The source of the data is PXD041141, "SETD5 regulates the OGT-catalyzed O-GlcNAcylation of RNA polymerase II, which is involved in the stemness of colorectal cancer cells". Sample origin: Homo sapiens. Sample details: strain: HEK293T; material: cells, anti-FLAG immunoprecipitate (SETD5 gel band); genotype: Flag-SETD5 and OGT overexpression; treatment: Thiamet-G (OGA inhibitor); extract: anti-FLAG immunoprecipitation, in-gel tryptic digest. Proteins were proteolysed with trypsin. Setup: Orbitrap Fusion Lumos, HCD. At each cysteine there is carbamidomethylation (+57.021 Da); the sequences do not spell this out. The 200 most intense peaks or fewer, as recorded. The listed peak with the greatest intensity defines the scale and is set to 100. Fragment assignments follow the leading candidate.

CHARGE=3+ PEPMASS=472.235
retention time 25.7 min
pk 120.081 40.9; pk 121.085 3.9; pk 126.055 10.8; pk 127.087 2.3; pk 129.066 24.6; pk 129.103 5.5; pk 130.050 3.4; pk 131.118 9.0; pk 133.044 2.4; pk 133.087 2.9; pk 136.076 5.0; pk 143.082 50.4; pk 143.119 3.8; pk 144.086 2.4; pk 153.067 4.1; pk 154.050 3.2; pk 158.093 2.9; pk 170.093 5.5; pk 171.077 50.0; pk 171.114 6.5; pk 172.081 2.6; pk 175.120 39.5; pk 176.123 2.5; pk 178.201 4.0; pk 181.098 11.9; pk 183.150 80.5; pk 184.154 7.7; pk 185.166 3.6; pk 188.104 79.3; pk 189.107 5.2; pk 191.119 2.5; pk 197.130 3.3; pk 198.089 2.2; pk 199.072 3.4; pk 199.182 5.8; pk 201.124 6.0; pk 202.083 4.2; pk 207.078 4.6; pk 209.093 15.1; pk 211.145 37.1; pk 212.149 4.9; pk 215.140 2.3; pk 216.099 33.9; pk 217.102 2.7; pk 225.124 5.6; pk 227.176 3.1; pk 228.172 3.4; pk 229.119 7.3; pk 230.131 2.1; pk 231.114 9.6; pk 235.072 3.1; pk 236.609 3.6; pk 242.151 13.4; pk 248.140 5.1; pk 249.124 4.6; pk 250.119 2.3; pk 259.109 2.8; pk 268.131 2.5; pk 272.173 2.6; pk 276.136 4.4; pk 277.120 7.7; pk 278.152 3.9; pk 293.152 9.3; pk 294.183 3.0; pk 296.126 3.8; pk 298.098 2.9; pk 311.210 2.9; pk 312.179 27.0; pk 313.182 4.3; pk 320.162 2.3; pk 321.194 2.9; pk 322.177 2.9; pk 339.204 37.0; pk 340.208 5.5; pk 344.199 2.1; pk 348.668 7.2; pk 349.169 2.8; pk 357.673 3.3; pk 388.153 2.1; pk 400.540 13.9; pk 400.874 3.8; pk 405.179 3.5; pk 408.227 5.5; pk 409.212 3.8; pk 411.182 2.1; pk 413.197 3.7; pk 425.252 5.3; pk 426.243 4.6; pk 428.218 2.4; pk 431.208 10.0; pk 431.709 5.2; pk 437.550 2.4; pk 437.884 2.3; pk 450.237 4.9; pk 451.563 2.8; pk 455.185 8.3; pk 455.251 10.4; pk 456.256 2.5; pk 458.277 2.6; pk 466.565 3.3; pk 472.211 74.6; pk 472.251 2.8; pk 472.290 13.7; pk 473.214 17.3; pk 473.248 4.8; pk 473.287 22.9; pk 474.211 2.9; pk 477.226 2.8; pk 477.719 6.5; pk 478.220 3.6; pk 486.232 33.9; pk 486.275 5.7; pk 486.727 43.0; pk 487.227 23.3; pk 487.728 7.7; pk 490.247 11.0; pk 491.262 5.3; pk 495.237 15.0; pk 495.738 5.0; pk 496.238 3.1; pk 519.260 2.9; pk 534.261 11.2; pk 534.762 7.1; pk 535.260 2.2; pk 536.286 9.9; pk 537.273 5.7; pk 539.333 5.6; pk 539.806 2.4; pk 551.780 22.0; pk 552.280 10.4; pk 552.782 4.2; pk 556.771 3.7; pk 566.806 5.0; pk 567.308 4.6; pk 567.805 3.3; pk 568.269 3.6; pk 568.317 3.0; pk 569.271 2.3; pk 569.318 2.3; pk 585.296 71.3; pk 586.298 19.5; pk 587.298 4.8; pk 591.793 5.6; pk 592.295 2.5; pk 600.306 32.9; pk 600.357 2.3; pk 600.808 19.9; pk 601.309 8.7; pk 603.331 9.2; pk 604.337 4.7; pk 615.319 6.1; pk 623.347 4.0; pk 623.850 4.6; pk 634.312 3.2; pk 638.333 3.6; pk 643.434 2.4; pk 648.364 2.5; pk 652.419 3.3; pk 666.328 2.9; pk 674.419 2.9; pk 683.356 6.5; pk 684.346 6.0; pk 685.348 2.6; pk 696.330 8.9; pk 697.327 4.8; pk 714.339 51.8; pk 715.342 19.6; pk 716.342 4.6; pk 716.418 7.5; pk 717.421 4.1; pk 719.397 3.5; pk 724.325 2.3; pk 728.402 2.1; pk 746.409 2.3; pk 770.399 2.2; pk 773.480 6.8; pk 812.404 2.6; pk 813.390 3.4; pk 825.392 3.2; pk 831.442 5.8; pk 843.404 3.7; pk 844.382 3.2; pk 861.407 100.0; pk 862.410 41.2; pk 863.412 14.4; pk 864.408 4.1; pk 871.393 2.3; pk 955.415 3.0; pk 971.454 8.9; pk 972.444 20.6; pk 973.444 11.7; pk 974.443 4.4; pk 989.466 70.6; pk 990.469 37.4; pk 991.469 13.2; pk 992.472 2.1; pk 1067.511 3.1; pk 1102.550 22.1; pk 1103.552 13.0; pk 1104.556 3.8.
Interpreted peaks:
  120.081 immonium F
  121.085 immonium F isotope
  133.044 immonium C(cam)
  158.093 y1-NH3
  175.120 y1
  176.123 y1 isotope
  183.150 internal-PL-CO
  184.154 internal-PL-CO isotope
  188.104 a2
  189.107 a2 isotope
  198.089 b2-H2O
  199.072 b2-NH3
  211.145 internal-PL
  212.149 internal-PL isotope
  216.099 b2
  217.102 b2 isotope
  236.609 y3 2+
  242.151 internal-LQ
  248.140 internal-QF-CO
  249.124 internal-FE-CO
  259.109 internal-FE-H2O
  276.136 internal-QF
  277.120 internal-FE
  293.152 y4 2+
  296.126 b3-NH3
  298.098 internal-CH
  312.179 y2
  313.182 y2 isotope
  339.204 internal-PLQ
  340.208 internal-PLQ isotope
  348.668 y5-H2O 2+
  349.169 y5-H2O 2+ isotope
  357.673 y5 2+
  400.540 y9 3+
  400.874 y9 3+ isotope
  405.179 internal-QFE
  408.227 b4-H2O
  409.212 b4-NH3
  411.182 internal-LCH
  431.208 y6 2+
  431.709 y6 2+ isotope
  455.185 y3-NH3
  466.565 parent-NH3 3+
  486.232 y7-H2O 2+
  486.275 internal-PLQF
  486.727 y7-NH3 2+
  487.227 y7-NH3 2+ isotope
  487.728 y7-NH3 2+ 2nd isotope
  495.237 y7 2+
  495.738 y7 2+ isotope
  496.238 y7 2+ 2nd isotope
  536.286 b5-H2O
  537.273 b5-NH3
  551.780 y8 2+
  552.280 y8 2+ isotope
  552.782 y8 2+ 2nd isotope
  568.269 y4-NH3
  569.271 y4-NH3 isotope
  585.296 y4
  586.298 y4 isotope
  587.298 y4 2nd isotope
  591.793 y9-NH3 2+
  592.295 y9-NH3 2+ isotope
  600.306 y9 2+
  600.808 y9 2+ isotope
  601.309 y9 2+ 2nd isotope
  615.319 internal-PLQFE
  683.356 b6-H2O
  696.330 y5-H2O
  697.327 y5-H2O isotope
  714.339 y5
  715.342 y5 isotope
  716.342 y5 2nd isotope
  728.402 internal-PLQFEL
  812.404 b7-H2O
  843.404 y6-H2O
  844.382 y6-NH3
  861.407 y6
  862.410 y6 isotope
  863.412 y6 2nd isotope
  864.408 y6 3rd isotope
  971.454 y7-H2O
  972.444 y7-NH3
  973.444 y7-NH3 isotope
  974.443 y7-NH3 2nd isotope
  989.466 y7
  990.469 y7 isotope
  991.469 y7 2nd isotope
  992.472 y7 3rd isotope
  1102.550 y8
  1103.552 y8 isotope
  1104.556 y8 2nd isotope
Call: NTPLQFELCHR - secure
Theoretical neutral mass: 1413.6823 Da; Intensity explained: 67%; Taxon: Homo sapiens; Measured neutral mass: 1413.683 Da; Termini: one end was not made by the enzyme; Residues whose order the peaks leave open: N1-T2